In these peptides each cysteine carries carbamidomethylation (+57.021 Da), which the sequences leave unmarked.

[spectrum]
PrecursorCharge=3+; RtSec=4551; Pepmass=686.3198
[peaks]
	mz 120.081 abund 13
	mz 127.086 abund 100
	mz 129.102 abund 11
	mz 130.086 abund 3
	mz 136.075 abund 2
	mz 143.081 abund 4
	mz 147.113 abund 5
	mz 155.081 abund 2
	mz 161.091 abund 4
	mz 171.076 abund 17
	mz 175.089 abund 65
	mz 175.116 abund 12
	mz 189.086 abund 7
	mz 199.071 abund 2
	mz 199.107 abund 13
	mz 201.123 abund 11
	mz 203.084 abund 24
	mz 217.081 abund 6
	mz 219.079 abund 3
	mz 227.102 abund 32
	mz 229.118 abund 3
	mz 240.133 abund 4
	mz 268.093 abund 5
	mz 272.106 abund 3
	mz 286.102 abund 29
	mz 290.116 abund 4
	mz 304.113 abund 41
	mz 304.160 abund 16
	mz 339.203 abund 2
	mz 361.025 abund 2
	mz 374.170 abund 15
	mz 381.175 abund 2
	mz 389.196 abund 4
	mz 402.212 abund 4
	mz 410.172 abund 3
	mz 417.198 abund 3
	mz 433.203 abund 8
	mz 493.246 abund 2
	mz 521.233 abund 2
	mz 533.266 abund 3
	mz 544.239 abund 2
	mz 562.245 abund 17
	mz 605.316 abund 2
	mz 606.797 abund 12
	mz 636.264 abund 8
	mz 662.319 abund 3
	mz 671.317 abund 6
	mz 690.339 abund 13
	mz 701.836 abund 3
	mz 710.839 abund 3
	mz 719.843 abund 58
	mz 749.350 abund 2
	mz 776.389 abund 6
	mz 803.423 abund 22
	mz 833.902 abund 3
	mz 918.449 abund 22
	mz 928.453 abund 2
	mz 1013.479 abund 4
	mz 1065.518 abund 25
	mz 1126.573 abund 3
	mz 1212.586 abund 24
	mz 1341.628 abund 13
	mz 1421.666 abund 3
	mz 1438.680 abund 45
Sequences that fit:
- AMSTDLPEFFDLKEEER: 99%
Modified residues: none; Monoisotopic mass: 2055.9459 Da; Precursor error: -4.1 ppm; Intensity explained: 79%; Bond coverage: 15 of 16; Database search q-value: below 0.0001; Residues the ladder does not order: A1-M2
Peak assignments:
175.116: y1+
304.160: y2+
433.203: y3+
562.245: y4+
690.339: y5+
803.423: y6+
402.212: y6++
918.449: y7+
1065.518: y8+
533.266: y8++
1212.586: y9+
606.797: y9++
1341.628: y10+
671.317: y10++
1438.680: y11+
719.843: y11++
776.389: y12++
833.902: y13++
203.084: b2+
290.116: b3+
544.239: y4-H2O+
1421.666: y11-NH3+
710.839: y11-H2O++
272.106: b3-H2O+
175.089: a2+
161.091: int. ST-CO
171.076: int. ST-H2O
189.086: int. ST
199.071: int. TD-H2O
199.107: int. PE-CO
201.123: int. DL-CO
217.081: int. TD
219.079: int. MS
227.102: int. PE
229.118: int. DL
286.102: int. STD-H2O
304.113: int. STD
374.170: int. PEF
410.172: int. FFD
417.198: int. STDL
636.264: int. PEFFD
749.350: int. PEFFDL
120.081: imm(F)

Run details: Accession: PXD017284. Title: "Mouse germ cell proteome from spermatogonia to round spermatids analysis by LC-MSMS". The sample originates from Mus musculus. Sample details: material: male germ cells; time: round spermatids; fraction: fraction 1. Digestion was done with trypsin. Instrument: Q Exactive HF, HCD.